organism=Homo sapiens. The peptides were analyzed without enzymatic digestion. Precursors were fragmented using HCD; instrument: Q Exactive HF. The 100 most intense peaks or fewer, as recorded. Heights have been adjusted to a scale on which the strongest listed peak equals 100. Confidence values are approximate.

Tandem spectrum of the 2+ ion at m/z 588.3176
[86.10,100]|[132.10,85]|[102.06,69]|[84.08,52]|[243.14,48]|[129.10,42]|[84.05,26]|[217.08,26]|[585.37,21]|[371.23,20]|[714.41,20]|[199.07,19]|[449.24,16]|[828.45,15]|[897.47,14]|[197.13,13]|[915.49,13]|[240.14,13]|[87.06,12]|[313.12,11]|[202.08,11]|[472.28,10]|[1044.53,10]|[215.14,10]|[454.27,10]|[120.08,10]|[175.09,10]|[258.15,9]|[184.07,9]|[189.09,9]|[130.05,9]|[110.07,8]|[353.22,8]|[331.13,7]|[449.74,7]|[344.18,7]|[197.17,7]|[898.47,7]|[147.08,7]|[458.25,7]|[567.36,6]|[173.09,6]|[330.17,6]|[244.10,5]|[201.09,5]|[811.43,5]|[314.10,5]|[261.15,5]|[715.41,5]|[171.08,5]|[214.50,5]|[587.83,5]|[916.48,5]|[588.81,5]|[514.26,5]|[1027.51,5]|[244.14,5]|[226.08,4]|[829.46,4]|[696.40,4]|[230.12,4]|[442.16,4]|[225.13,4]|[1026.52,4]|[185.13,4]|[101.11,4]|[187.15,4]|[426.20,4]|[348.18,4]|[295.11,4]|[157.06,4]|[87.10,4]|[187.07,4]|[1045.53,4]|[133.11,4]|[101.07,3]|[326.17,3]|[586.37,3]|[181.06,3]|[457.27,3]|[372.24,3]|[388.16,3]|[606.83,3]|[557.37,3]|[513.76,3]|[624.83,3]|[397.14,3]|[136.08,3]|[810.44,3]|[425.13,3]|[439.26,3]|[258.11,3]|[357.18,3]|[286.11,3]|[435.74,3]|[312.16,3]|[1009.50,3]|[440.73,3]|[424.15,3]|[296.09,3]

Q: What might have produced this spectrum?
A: KELTLENSEL
Reliability: 0.99
Other contenders: none

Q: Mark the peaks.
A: 84.05 -> imm. E-H2O, 84.08 -> imm. K-NH3, 86.10 -> imm. L/I, 87.06 -> imm. N, 87.10 -> imm. L/I isotope, 101.11 -> a1+, 102.06 -> imm. E, 132.10 -> y1+, 133.11 -> y1+ isotope, 184.07 -> internal NS-H2O, 187.15 -> internal LT-CO, 189.09 -> internal SE-CO, 197.13 -> internal LT-H2O, 199.07 -> internal SE-H2O, 202.08 -> internal NS, 215.14 -> internal LT, 217.08 -> internal SE, 226.08 -> internal EN-H2O, 240.14 -> b2-H2O+, 243.14 -> y2-H2O+, 244.10 -> internal EN, 244.14 -> y2-H2O+ isotope, 258.15 -> b2+, 261.15 -> y2+, 313.12 -> internal ENS-H2O, 326.17 -> internal ELT-H2O, 330.17 -> y3-H2O+, 331.13 -> internal ENS, 344.18 -> internal ELT, 348.18 -> y3+, 353.22 -> b3-H2O+, 357.18 -> internal LEN, 371.23 -> b3+, 372.24 -> b3+ isotope, 449.24 -> b8-H2O++, 449.74 -> b8-H2O++ isotope, 454.27 -> b4-H2O+, 457.27 -> internal ELTL, 458.25 -> b8++, 472.28 -> b4+, 513.76 -> b9-H2O++, 514.26 -> b9-NH3++, 557.37 -> a5+, 567.36 -> b5-H2O+, 585.37 -> b5+, 586.37 -> b5+ isotope, 696.40 -> b6-H2O+, 714.41 -> b6+, 715.41 -> b6+ isotope, 810.44 -> b7-H2O+, 811.43 -> b7-NH3+, 828.45 -> b7+, 829.46 -> b7+ isotope, 897.47 -> b8-H2O+, 898.47 -> b8-H2O+ isotope, 915.49 -> b8+, 916.48 -> b8+ isotope, 1026.52 -> b9-H2O+, 1027.51 -> b9-NH3+, 1044.53 -> b9+, 1045.53 -> b9+ isotope

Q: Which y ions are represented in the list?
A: y1, y2 and y3.